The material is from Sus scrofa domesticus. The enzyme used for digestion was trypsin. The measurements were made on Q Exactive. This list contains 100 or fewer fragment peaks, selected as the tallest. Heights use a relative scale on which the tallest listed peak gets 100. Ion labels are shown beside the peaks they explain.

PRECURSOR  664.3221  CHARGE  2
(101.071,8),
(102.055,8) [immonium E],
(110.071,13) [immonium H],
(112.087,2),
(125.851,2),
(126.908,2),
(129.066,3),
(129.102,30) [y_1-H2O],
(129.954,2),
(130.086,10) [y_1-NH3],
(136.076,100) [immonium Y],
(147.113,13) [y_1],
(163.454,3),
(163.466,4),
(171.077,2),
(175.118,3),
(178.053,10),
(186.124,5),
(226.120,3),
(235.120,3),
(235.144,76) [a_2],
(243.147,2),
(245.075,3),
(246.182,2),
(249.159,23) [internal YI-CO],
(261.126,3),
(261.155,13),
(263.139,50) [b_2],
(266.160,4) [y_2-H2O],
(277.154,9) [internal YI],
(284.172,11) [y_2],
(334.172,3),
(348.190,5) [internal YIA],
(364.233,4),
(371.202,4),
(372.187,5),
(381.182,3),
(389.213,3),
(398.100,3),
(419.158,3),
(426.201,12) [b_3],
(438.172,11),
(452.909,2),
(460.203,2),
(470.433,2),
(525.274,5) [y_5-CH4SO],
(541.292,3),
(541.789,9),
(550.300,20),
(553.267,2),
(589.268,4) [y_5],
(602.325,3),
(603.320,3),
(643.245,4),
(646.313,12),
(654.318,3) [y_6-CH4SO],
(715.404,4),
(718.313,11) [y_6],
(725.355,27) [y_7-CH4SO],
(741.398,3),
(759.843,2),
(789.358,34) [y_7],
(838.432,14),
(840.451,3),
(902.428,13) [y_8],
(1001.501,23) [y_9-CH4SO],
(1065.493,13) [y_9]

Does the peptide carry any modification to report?
Yes. The peptide carries the following: oxidation on M8.

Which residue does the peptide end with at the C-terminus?
Lysine (K)

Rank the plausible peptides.
YVYIAESM(+15.99)AHK (confidence 99%)

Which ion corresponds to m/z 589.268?
The ion observed at m/z 589.268 is y_5. It represents the last 5 residues (SMAHK), charge 1+.